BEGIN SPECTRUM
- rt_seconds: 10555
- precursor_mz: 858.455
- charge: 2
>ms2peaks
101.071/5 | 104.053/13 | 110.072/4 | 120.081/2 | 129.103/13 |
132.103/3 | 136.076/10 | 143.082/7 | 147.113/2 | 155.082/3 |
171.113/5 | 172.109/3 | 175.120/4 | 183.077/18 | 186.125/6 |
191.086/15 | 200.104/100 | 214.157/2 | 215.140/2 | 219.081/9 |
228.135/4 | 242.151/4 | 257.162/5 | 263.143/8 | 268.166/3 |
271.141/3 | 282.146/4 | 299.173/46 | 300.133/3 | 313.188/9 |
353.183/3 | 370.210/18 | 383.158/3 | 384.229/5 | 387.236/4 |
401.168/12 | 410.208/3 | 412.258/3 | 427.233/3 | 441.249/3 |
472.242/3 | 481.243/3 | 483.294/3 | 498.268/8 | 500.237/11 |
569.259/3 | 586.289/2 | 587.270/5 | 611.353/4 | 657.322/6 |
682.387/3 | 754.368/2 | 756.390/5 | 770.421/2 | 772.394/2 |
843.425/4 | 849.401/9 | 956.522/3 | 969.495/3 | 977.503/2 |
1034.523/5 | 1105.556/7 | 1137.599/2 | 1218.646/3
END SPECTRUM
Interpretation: AQVAQIAGKPSSEVSMI
Confidence in the match: firm
Other possibilities: nothing close
Modifications: none
Monoisotopic mass: 1714.8924 Da
Matched intensity: 77%
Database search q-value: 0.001
Observed mass: 1714.895 Da
Cleavage: one end was not made by the enzyme
Matched peaks: 101.07 immonium Q, 104.05 immonium M, 132.10 y(1), 171.11 int VA, 172.11 a(2), 183.08 b(2)-NH3, 186.13 int GK, 191.09 int SM-CO, 200.10 b(2), 214.16 int QI-CO, 219.08 int SM, 228.14 int QV, 242.15 int QI, 257.16 int AGK, 263.14 y(2), 282.15 b(3)-NH3, 299.17 b(3), 313.19 int AQI, 353.18 b(4)-NH3, 370.21 b(4), 384.23 int AQIA, 401.17 int PSSE, 412.26 int VAQI, 427.23 int QVAQ, 481.24 b(5)-NH3, 498.27 b(5), 500.24 int PSSEV, 587.27 int PSSEVS, 611.35 b(6), 682.39 b(7), 849.40 y(8), 977.50 y(9), 1034.52 y(10), 1105.56 y(11), 1218.65 y(12)

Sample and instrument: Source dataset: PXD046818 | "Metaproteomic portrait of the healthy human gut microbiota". Re-analysis of ten public label-free fecal metaproteomics datasets from healthy adults across several countries, aiming to define core and variable gut microbial functions and taxon contributions to metabolic pathways. Results are rank-based or averaged across datasets because preparation and analytical methods differ. Experimental condition: organism: human gut metagenome; material: feces; clinical group: healthy. The protease here was trypsin. Instrument: orbitrap; fragmentation: HCD.